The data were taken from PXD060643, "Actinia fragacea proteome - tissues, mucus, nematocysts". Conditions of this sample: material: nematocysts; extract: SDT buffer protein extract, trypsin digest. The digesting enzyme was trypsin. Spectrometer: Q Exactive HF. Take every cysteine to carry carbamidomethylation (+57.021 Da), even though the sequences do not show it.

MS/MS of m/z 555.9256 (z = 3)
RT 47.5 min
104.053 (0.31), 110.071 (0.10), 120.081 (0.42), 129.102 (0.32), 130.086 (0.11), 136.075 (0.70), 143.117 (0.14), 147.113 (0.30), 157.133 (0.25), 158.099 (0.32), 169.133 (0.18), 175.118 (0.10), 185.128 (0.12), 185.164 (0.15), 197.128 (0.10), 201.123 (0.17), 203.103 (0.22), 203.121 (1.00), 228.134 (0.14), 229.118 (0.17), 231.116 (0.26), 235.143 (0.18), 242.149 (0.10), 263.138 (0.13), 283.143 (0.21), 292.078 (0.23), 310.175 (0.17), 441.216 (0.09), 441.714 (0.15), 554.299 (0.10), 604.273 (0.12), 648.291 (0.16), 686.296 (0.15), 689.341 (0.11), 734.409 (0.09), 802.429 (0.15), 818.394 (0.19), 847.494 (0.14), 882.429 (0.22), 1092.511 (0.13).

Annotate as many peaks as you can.
104.053 imm M, 110.071 imm H, 129.102 y1-H2O, 130.086 y1-NH3, 136.075 imm Y, 147.113 y1, 201.123 int LD-CO, 203.121 a2, 229.118 int LD, 231.116 b2, 310.175 y2, 441.216 y3, 554.299 y4, 604.273 y11^2+, 1092.511 y10

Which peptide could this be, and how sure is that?
MVLDDGGDATHLMYK (prob. 99%)

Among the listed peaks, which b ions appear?
b2.

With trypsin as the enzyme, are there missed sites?
None were missed.